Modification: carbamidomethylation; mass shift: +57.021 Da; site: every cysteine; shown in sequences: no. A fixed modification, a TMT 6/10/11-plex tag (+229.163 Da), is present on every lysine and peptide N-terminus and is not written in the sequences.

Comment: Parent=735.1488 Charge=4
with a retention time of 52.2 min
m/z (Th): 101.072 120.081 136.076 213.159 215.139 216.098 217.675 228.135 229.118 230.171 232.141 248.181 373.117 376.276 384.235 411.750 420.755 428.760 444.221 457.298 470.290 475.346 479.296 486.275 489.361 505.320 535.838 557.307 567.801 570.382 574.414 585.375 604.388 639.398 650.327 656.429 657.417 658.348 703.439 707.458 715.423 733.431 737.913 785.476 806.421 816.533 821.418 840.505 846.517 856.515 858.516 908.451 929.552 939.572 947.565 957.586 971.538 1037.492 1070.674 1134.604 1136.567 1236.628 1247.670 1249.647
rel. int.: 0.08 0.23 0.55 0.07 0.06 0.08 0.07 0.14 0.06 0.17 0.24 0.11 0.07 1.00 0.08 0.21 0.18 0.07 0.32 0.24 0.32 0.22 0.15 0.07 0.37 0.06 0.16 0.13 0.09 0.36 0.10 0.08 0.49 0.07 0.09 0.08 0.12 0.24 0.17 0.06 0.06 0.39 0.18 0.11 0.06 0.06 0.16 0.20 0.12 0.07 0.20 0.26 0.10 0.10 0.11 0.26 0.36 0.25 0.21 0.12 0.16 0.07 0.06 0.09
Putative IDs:
  AGVLSQADYLNLVQCETLEDLK - 0.99
Modified residues: only the fixed ones; Formula: C123[13C]8H215N29[15N]2O42S; Monoisotopic mass: 2936.5571 Da; Mass error: +3.1 ppm; Cleavages seen: 14 of 21; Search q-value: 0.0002; Source protein: V-type proton ATPase subunit (Atp6v0d1, Q5M7T6); Position in protein: 25-46; Precursor neutral mass: 2936.566 Da; Residues whose order the peaks leave open: A1-V3, L10-Q14, C15-E16
Fragment matches: 376.28 is y1; 489.36 is y2; 604.39 is y3; 733.43 is y4; 846.52 is y5; 947.57 is y6; 1236.63 is y8; 457.30 is b3; 570.38 is b4; 657.42 is b5; 785.48 is b6; 856.52 is b7; 971.54 is b8; 1134.60 is b9; 715.42 is y4-H2O; 929.55 is y6-H2O; 639.40 is b5-H2O; 213.16 is internal VL; 215.14 is internal TL; 216.10 is internal SQ; 228.14 is internal LN; 229.12 is internal DL; 101.07 is immonium Q; 136.08 is immonium Y; 230.17 is whole tag

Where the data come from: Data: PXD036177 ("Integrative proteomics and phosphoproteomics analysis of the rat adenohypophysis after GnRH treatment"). The sample was sourced from Rattus norvegicus. Conditions of this sample: material: adenohypophysis; multiplexed conditions: negative control and GnRH (gonadorelin) treated. Peptides were produced with trypsin as the protease. MS instrument: Q Exactive HF | fragmentation: HCD.